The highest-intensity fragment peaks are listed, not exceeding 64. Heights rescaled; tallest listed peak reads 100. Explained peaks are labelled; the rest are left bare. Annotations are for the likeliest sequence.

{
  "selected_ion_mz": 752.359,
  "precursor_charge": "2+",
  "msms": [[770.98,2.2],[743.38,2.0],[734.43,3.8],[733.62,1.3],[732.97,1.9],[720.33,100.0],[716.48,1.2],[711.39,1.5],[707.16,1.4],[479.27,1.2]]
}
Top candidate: no peptide assigned
Neutral mass: 1502.703 Da

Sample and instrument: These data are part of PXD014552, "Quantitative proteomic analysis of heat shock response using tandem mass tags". Species of origin: Saccharomyces cerevisiae. Sample details: run type: fraction series; method: TMT 2-plex, multinotch SPS-MS3, Orbitrap Fusion; fraction: fraction 15. Fragment m/z values are accurate only to about 0.5.